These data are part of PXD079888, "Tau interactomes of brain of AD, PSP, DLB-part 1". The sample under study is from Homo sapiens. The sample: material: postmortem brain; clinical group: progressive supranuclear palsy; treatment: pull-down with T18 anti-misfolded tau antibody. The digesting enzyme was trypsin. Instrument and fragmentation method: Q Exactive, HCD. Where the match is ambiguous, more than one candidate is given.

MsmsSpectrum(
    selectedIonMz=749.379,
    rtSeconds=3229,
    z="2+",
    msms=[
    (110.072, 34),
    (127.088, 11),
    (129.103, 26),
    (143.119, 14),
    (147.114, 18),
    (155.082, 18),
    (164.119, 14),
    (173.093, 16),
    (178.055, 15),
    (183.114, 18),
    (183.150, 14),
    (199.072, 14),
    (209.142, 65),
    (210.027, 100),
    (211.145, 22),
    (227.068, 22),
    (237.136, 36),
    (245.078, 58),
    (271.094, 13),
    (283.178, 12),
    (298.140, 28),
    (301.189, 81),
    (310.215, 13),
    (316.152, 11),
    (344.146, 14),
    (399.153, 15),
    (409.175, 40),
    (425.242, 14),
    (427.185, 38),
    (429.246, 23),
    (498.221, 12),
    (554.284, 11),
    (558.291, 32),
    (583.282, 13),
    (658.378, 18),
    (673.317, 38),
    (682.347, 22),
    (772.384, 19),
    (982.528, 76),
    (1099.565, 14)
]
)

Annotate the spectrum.
147.114 y1 +K | 301.189 y3 +PG | 429.246 y5 +GA | 558.291 y6 +E | 673.317 y7 +D | 772.384 y8 +V | 982.528 y10 +PL | 245.078 b2 +ED | 344.146 b3 +V | 129.103 y1-H2O | 283.178 y3-H2O | 227.068 b2-H2O | 427.185 b4-H2O | 498.221 b5-H2O | 316.152 a3 | 127.088 internal-PG-CO | 155.082 internal-PG | 173.093 internal-TA | 183.150 internal-PL-CO | 211.145 internal-PL | 310.215 internal-PLV | 425.242 internal-PLVD | 554.284 internal-PLVDE

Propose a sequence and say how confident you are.
EDVTAPLVDEGAPGK - 99%

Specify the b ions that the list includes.
b2 and b3.